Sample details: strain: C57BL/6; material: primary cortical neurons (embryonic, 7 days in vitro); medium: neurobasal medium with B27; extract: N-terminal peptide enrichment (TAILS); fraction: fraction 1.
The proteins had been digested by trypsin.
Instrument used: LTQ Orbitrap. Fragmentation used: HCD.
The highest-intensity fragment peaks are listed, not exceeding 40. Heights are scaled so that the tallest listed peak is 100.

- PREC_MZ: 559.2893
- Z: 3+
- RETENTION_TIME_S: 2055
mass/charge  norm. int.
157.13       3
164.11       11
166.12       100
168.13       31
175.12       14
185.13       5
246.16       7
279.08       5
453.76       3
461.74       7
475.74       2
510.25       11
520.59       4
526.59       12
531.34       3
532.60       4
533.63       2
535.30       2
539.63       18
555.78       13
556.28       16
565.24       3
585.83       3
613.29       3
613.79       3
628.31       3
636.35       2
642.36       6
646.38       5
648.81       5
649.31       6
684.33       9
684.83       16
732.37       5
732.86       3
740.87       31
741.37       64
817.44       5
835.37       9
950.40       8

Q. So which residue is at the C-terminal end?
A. That is arginine (R).

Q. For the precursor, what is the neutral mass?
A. With 1.00728 as the proton mass, (m/z − 1.00728) × 3 = 1674.846 Da.

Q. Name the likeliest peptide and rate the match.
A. [+32.0564]-YLAADK[+32.0564]DGNVTC[+57.0215]ER
Reliability: 0.90

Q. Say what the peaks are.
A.
| m/z | ion |
|---|---|
| 168.13 | a1 |
| 175.12 | y1 |
| 555.78 | y9²⁺ |
| 556.28 | y9²⁺ iso1 |
| 565.24 | y4 |
| 613.29 | y10²⁺ |
| 613.79 | y10²⁺ iso1 |
| 648.81 | y11²⁺ |
| 649.31 | y11²⁺ iso1 |
| 684.33 | y12²⁺ |
| 684.83 | y12²⁺ iso1 |
| 740.87 | y13²⁺ |
| 835.37 | y7 |
| 950.40 | y8 |

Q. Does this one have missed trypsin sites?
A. Missed sites: 0.

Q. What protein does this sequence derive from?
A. Fascin (Fscn1, Q61553), residues 69 to 82.

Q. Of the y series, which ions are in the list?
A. y1, y4, y7, y8, y9, y10, y11, y12 and y13.

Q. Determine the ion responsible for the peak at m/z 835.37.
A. m/z 835.37 corresponds to y7, i.e. the last 7 residues (GNVTCER), charge 1+.